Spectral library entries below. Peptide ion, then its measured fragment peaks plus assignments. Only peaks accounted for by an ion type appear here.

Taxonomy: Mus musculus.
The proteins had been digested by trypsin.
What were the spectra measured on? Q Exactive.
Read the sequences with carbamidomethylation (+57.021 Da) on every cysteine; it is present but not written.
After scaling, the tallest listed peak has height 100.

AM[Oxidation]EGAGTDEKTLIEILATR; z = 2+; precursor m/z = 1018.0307
(986.53 100.00) = precursor-CH4SO++ iso1
(986.03 61.82) = precursor-CH4SO++
(1029.63 43.04) = y9
(1287.77 23.12) = y11 iso1
(908.98 22.57) = y17++
(1559.86 22.09) = y14
(1286.77 21.62) = y11
(702.42 21.39) = y6
(844.97 21.12) = y16++ iso1
(573.38 20.09) = y5
(175.12 19.38) = y1
(347.20 17.46) = y3
(219.08 16.81) = b2
(1157.72 16.80) = y10
(815.50 15.93) = y7
(844.47 15.73) = y16++
(460.29 9.39) = y4
(1401.81 7.77) = y12
(780.44 7.17) = y14++
(412.18 5.26) = b5-CH4SO
(230.11 4.61) = int AGT
(341.15 4.60) = b4-CH4SO
(405.15 4.57) = b4
(348.12 4.35) = b3
(155.08 3.32) = b2-CH4SO
Assignment confidence: confident, 99%

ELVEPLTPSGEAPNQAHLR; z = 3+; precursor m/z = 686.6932
(215.14 100.00) = a2
(243.13 90.82) = b2
(835.46 89.01) = y7
(1277.64 88.23) = y12 iso1
(1276.64 84.03) = y12
(638.82 72.75) = y12++
(211.14 49.88) = int PL
(312.19 47.61) = int PLT
(183.15 40.26) = int PL-CO
(906.49 36.55) = y8
(175.12 32.76) = y1
(689.35 31.71) = y13++
(418.23 27.39) = y7++
(229.12 26.93) = int VE
(794.42 23.12) = y15++
(324.19 22.88) = b3-H2O
(342.20 18.25) = b3
(225.12 18.13) = b2-H2O
(371.16 17.20) = int PSGE
(294.18 16.98) = int PLT-H2O
(1179.59 15.58) = y11
(1093.57 15.53) = y10 iso1
(1092.56 14.62) = y10
(680.34 14.44) = y13-H2O++
(201.12 14.23) = int VE-CO
(185.09 13.42) = int PS
(1377.70 13.29) = y13
(425.26 12.49) = y3
(288.20 11.92) = y2
(496.30 11.04) = y4
(157.10 7.34) = int PS-CO
(624.36 6.45) = y5
(442.19 6.21) = int PSGEA
(1035.54 5.97) = y9
(738.39 5.96) = y6
(199.11 5.81) = int TP
(343.16 5.43) = int TPSG
(850.43 5.33) = y16-NH3++
(242.11 5.20) = int PSG
(243.11 5.11) = int NQ
(212.10 5.04) = int PN
(785.90 4.77) = y15-NH3++
Assignment confidence: confident, 99%

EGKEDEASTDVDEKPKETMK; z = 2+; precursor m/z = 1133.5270
(1125.02 100.00) = precursor-NH3++
(733.39 86.71) = y6
(1124.51 61.59) = precursor-H2O++
(861.48 34.94) = y7
(1508.75 32.05) = y13 iso1
(426.20 31.91) = b4-H2O
(1507.74 31.50) = y13
(1578.77 31.33) = y14
(1420.72 29.19) = y12
(990.54 28.11) = y8
(559.23 18.42) = b5
(1105.57 16.35) = y9
(1204.63 15.06) = y10
(1319.65 14.29) = y11
(444.21 13.84) = b4
(379.20 11.50) = y3
(508.24 9.96) = y4
(541.23 9.83) = b5-H2O
(186.12 7.36) = int GK
Assignment confidence: confident, 99%